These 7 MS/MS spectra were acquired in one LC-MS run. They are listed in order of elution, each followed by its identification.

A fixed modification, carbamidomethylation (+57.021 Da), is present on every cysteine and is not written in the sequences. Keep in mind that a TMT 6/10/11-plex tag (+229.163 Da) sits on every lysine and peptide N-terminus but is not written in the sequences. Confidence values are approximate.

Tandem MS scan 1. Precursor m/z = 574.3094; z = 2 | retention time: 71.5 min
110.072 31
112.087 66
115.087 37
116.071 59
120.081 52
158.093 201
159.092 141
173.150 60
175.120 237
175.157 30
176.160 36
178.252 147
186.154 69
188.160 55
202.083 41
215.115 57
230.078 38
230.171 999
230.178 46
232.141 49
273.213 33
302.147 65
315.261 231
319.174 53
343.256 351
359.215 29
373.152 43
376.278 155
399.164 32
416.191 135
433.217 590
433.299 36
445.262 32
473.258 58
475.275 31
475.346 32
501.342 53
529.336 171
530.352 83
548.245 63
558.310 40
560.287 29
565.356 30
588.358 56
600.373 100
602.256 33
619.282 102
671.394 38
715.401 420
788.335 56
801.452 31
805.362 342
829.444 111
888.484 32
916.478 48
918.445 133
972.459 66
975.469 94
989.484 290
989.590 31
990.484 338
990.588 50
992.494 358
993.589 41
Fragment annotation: y1 (175.120), y2 (232.141), y3 (319.174), y4 (433.217), y5 (548.245), y6 (619.282), y7 (805.362), b1 (343.256), b2 (529.336), b3 (600.373), b4 (715.401), b5 (829.444), b6 (916.478), y1-NH3 (158.093), y2-NH3 (215.115), y3-NH3 (302.147), y4-NH3 (416.191), y6-NH3 (602.256), y7-NH3 (788.335), a1 (315.261), a2 (501.342), a5 (801.452), a6 (888.484), internal NS (202.083), internal DN (230.078), internal WAD (373.152), R-NH3 immonium (112.087), W immonium (159.092), whole tag (230.171)
Sequence: LWADNSGR 99%
Modified residues: only the fixed ones
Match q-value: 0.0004
Order not fixed by the main ion series: none

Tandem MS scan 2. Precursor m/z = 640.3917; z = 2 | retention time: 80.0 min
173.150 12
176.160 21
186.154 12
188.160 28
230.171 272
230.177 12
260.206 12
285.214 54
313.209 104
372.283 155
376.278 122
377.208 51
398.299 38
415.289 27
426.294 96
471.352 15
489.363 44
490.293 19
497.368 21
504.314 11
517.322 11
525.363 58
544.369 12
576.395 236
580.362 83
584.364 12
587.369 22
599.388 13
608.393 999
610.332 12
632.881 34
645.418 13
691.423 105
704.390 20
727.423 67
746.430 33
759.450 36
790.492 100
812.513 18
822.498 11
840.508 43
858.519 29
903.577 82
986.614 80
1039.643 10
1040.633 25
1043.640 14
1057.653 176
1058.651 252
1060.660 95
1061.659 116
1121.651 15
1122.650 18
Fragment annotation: y1 (376.278), y2 (489.363), y3 (576.395), y4 (691.423), y5 (790.492), y6 (903.577), b1 (377.208), b2 (490.293), b4 (704.390), y2-H2O (471.352), b2-CH4SO (426.294), b3-CH4SO (525.363), b5-CH4SO (727.423), b6-CH4SO (840.508), p-CH4SO++ (608.393), whole tag (230.171)
Sequence: M(+15.99)IVDSLK 99%
Modified residues: oxidation on M1
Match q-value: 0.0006
Order not fixed by the main ion series: none

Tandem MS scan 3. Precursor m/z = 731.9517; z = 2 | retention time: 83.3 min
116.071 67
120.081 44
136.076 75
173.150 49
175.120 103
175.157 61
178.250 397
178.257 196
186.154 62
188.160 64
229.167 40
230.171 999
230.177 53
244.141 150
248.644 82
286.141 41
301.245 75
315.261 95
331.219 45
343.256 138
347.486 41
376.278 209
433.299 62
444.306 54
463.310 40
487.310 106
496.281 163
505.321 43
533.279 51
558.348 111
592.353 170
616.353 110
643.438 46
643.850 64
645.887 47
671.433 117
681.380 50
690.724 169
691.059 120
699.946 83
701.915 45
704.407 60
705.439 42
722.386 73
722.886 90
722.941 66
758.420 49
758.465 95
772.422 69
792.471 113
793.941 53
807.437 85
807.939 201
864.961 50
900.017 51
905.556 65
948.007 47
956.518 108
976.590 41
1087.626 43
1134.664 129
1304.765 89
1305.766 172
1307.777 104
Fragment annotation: y1 (376.278), y2 (505.321), y3 (592.353), y4 (705.439), y5 (792.471), y6 (905.556), y7 (976.590), y9 (1134.664), b3 (487.310), b4 (558.348), b5 (671.433), b6 (758.465), b9 (1087.626), a1 (301.245), a5 (643.438), p-H2O++ (722.941), whole tag (230.171)
Sequence: VGTALSISEK 99%
Modified residues: only the fixed ones
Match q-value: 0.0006
Order not fixed by the main ion series: G2-T3

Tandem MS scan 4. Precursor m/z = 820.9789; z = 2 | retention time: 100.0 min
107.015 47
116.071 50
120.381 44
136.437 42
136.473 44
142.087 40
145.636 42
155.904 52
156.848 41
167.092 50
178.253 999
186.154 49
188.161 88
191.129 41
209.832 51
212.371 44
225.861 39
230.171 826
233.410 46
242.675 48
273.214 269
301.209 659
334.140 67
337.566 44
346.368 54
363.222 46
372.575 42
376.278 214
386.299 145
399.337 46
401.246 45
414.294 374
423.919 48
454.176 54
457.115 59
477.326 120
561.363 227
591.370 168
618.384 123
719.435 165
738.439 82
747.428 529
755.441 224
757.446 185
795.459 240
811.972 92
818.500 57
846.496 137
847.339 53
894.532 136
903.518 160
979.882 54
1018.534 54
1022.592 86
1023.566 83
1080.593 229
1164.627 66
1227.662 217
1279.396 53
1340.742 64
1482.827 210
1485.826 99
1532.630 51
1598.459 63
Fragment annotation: y1 (376.278), y2 (477.326), y3 (591.370), y4 (738.439), y5 (795.459), y6 (894.532), y7 (1023.566), y8 (1080.593), y9 (1227.662), y10 (1340.742), b1 (301.209), b2 (414.294), b3 (561.363), b4 (618.384), b5 (747.428), b6 (846.496), b7 (903.518), b9 (1164.627), a1 (273.214), a2 (386.299), a5 (719.435), a6 (818.500), p-H2O++ (811.972), internal FGE (334.140), whole tag (230.171)
Sequence: AIFGEVGFNTK 99%
Modified residues: only the fixed ones
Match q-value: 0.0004
Order not fixed by the main ion series: none

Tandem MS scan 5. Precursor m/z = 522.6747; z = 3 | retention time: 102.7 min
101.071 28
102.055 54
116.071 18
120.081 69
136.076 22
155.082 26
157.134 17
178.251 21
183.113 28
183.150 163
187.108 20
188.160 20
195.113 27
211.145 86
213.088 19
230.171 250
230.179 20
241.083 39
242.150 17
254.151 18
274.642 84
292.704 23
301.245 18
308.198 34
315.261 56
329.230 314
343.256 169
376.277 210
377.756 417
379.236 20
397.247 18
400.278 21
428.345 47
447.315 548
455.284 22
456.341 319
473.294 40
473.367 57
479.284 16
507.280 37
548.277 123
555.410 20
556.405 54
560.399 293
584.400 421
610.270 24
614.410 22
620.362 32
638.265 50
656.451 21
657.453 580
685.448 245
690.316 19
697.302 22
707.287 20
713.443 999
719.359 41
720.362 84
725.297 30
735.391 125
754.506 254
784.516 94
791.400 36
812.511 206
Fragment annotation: y1 (376.277), y2 (447.315), y3 (560.399), y4 (657.453), y4++ (329.230), y5 (754.506), y5++ (377.756), b1 (343.256), b2 (456.341), b3 (584.400), b4 (713.443), b5 (812.511), a1 (315.261), a2 (428.345), a3 (556.405), a4 (685.448), a5 (784.516), internal PL-CO (183.150), internal PP (195.113), internal PL (211.145), internal LQ (242.150), internal PPL (308.198), internal PPLA (379.236), Q immonium (101.071), E immonium (102.055), whole tag (230.171)
Sequence: LLQEVPPLAK 99%
Modified residues: only the fixed ones
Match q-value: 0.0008
Order not fixed by the main ion series: none

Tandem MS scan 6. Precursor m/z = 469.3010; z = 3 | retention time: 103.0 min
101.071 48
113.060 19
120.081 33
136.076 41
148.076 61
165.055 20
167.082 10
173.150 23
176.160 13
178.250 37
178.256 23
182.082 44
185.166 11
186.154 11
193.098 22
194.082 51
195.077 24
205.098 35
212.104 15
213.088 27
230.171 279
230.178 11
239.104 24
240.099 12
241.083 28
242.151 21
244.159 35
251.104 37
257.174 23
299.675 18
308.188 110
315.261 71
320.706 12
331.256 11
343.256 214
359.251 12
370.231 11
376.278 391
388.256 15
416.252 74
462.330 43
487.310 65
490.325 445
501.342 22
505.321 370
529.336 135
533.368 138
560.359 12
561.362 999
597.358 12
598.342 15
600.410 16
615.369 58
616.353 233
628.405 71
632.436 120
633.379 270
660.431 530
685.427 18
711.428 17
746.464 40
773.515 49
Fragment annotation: y1 (376.278), y2 (505.321), y3 (633.379), y4 (746.464), b1 (343.256), b2 (490.325), b3 (561.362), b4 (660.431), b5 (773.515), y1-NH3 (359.251), y2-H2O (487.310), y2-H2O++ (244.159), y3-H2O (615.369), y3-NH3 (616.353), y3-H2O++ (308.188), a1 (315.261), a2 (462.330), a3 (533.368), a4 (632.436), internal IQ (242.151), Q immonium (101.071), F immonium (120.081), whole tag (230.171)
Sequence: LFAVIQEK 99%
Modified residues: only the fixed ones
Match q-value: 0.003
Order not fixed by the main ion series: none

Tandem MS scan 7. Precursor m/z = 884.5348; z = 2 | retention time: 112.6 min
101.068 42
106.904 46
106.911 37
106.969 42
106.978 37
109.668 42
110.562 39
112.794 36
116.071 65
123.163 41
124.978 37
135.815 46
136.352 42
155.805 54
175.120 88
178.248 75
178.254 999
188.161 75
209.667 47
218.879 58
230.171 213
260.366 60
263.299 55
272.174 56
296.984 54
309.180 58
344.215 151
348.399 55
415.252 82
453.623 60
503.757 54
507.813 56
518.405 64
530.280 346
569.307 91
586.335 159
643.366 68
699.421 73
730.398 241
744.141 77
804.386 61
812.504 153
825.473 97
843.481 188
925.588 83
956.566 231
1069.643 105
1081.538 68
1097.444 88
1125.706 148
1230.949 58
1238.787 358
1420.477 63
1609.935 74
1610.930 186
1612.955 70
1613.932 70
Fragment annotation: y1 (175.120), y6 (586.335), y7 (699.421), y8 (812.504), y9 (925.588), y11 (1125.706), y12 (1238.787), b1 (344.215), b2 (415.252), b3 (530.280), b4 (643.366), b5 (730.398), b6 (843.481), b7 (956.566), b8 (1069.643), y6-NH3 (569.307), b6-H2O (825.473), whole tag (230.171)
Sequence: NADLSIIILPGVGTR 99%
Modified residues: only the fixed ones
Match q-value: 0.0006
Order not fixed by the main ion series: P10-T14

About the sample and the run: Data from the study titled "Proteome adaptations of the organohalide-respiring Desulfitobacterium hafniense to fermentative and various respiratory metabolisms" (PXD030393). The biological material was derived from Desulfitobacterium hafniense DCB-2. Experimental condition: strain: DCB-2; material: cells; extract: OFF-Gel peptide fraction; fraction: 06. The protease used was trypsin. Mass spectrometer Orbitrap Fusion Lumos, fragmentation HCD.